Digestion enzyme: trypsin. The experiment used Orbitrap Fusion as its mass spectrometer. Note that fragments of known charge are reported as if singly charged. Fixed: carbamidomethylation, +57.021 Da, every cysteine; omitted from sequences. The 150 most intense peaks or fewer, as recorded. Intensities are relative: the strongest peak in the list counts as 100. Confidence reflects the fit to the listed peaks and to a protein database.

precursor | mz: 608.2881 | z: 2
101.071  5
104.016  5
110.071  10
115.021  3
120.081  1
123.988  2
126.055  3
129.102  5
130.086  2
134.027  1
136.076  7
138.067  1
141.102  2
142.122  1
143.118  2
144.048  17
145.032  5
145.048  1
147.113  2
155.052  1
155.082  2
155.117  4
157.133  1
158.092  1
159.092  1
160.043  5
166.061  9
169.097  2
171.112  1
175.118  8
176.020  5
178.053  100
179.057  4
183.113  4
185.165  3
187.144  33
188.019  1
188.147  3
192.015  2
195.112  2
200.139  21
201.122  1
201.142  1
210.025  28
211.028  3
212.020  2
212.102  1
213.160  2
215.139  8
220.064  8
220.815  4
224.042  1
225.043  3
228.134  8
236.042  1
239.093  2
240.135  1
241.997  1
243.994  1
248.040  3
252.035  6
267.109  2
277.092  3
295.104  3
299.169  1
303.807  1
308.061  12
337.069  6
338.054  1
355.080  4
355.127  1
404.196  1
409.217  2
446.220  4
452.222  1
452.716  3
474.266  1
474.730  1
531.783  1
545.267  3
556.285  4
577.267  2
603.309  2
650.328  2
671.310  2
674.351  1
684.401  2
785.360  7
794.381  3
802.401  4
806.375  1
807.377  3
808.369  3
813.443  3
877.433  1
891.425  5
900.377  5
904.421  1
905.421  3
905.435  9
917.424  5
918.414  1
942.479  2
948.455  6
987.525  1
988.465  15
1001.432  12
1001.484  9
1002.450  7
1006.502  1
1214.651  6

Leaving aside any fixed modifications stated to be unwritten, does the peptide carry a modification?
None to report.

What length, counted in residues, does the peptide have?
Peptide length = 10 residues.

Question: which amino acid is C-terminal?
R = arginine.

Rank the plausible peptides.
TLTDNDFYAR
ID confidence: high, 99%

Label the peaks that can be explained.
immonium F = 120.081, immonium Y = 136.076, y1-NH3 = 158.092, y1 = 175.118, a2 = 187.144, a2 iso1 = 188.147, b2 = 215.139, y3 = 409.217, y4 = 556.285, y5 = 671.310, y6 = 785.360, y7 = 900.377, y8 = 1001.432

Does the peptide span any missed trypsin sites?
No missed sites.

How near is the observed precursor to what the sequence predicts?
Calculated m/z 608.2857 implies an error of +4.0 ppm.

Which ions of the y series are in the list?
y1, y3, y4, y5, y6, y7 and y8.

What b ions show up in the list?
b2.